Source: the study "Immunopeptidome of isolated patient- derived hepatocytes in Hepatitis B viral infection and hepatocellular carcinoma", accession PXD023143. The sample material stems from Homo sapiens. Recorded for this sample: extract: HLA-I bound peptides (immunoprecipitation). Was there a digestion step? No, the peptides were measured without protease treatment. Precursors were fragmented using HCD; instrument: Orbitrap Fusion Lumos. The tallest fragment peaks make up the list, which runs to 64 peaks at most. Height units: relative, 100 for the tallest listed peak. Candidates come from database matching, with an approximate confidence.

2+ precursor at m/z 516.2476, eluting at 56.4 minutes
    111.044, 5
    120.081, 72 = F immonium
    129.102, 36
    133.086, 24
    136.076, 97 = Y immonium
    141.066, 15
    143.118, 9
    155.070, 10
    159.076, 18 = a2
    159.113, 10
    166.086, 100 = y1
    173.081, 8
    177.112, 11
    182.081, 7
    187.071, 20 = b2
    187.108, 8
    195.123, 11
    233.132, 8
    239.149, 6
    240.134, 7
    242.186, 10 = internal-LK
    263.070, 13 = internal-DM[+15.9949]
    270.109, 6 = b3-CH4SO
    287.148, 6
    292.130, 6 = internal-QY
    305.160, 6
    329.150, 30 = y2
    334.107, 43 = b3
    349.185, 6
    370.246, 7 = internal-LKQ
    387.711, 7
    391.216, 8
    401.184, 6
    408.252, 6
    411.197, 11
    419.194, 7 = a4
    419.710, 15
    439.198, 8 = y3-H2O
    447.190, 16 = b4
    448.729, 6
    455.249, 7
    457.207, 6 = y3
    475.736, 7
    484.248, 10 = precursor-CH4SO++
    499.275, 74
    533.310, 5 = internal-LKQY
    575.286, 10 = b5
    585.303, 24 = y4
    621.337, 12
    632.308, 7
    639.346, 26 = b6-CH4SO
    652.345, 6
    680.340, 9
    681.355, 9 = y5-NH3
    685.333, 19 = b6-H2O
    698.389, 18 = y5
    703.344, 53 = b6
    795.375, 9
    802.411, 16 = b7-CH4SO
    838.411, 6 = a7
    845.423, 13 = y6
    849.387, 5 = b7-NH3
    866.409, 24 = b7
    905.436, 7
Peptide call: ADM[+15.9949]LKQYF (99%)
Modified residues: oxidation on M3
Calculated monoisotopic mass: 1030.4794 Da
Precursor mass error: +1.2 ppm
Matched intensity: 64%
Cleavages seen: 6 of 7
Measured neutral mass: 1030.481 Da